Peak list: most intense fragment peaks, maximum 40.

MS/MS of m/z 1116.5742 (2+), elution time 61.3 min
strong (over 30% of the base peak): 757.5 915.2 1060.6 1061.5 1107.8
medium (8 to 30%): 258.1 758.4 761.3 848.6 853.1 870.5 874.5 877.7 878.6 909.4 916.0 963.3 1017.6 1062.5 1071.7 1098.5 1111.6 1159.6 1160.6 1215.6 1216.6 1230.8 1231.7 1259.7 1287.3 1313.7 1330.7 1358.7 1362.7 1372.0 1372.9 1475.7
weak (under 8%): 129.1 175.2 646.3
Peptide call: SQSFSHSIQNVFLPPSSITR
Match probability: 90%
Next best: none
Modified residues: none
Calculated mass: 2231.1335 Da
Mass error: +0.2 ppm
Bonds covered: 8 of 19
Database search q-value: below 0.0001
Taxon: Mus musculus
Neutral mass: 2231.134 Da
Order not fixed by the main ion series: S1-S5, H6-S7, N10-V11, P14-T19
Explained peaks: 175.2 = y1 | 258.1 = y2-H2O | 646.3 = a6 | 757.5 = y7 | 758.4 = y7 iso1 | 761.3 = b7 | 848.6 = y15++ | 870.5 = y8 | 874.5 = b8 | 1017.6 = y9 | 1098.5 = b10-H2O | 1107.8 = precursor-H2O++ | 1215.6 = b11 | 1216.6 = b11 iso1 | 1230.8 = y11 | 1231.7 = y11 iso1 | 1358.7 = y12 | 1362.7 = b12 | 1475.7 = b13

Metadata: The sample material stems from Mus musculus. The protease here was trypsin. Instrument: Orbitrap Fusion, HCD. Expect fragment mass errors of up to 0.5 m/z.